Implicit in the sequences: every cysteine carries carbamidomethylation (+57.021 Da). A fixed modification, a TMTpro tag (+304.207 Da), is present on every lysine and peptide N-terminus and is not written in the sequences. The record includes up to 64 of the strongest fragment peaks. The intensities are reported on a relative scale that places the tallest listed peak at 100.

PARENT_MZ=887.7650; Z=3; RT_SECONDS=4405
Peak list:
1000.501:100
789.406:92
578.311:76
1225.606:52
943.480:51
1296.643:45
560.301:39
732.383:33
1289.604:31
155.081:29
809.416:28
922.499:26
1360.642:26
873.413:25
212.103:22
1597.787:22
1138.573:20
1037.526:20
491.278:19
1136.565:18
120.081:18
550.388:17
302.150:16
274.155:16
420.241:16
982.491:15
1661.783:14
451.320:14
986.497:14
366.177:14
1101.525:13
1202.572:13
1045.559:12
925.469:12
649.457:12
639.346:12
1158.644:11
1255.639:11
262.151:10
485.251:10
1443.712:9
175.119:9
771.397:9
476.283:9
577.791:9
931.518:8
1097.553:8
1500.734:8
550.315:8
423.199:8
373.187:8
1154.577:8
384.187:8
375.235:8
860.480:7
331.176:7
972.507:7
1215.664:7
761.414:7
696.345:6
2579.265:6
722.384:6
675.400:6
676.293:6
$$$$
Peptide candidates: {"DASPGGPGGPGFASTDISM(+15.99)YTLSR": "very high"}
Monoisotopic mass: 2660.2713 Da
Precursor error: +0.7 ppm
Explained intensity: 86%
Backbone bonds with an ion: 20 of 23
Protein match: Voltage-dependent calcium channel gamma-8 subunit (Cacng8, Q8VHW5)
Location: 288-311
Protein's organism: Rattus norvegicus
Measured neutral mass: 2660.273 Da
Residues the ladder does not order: P4-G5, P7-G8, S18-M19
Identified fragments:
120.08: Imm-F
155.08: int(PG)
175.12: y1
212.10: int(PGG)
262.15: y2
302.15: int(PGF)
366.18: int(PGGPG)
373.19: int(PGFA)
375.24: y3
420.24: b1
423.20: int(PGGPGG)
476.28: y4
491.28: b2
550.32: a3
560.30: b3-H2O
578.31: b3
639.35: y5
722.38: y6-CH4SO
732.38: b5
761.41: a6
771.40: b6-H2O
789.41: b6
809.42: y7-CH4SO
873.41: y7
922.50: y8-CH4SO
925.47: b8-H2O
943.48: b8
972.51: a9
982.49: b9-H2O
986.50: y8
1000.50: b9
1037.53: y9-CH4SO
1097.55: b10
1101.53: y9
1136.57: b11-H2O
1138.57: y10-CH4SO
1154.58: b11
1202.57: y10
1225.61: y11-CH4SO
1289.60: y11
1296.64: y12-CH4SO
1360.64: y12
1443.71: y13-CH4SO
1500.73: y14-CH4SO
1597.79: y15-CH4SO
1661.78: y15
Likely co-fragmented peptide: QELGQAGGLGPDATDGQLVVK/3 at m/z 887.83, with y1 451.32, y2 550.39, y3 649.46, b3 675.40, b5 860.48, b6 931.52, b8 1045.56, b9 1158.64, b10 1215.66

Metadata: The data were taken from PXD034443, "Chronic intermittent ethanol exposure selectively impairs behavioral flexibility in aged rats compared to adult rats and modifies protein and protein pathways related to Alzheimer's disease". Organism of origin: Rattus norvegicus. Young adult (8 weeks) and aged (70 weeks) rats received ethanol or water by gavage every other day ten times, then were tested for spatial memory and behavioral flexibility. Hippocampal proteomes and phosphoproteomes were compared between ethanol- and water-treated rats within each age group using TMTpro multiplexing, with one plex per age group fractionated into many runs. Proteins were proteolysed with trypsin. Acquired on Q Exactive HF.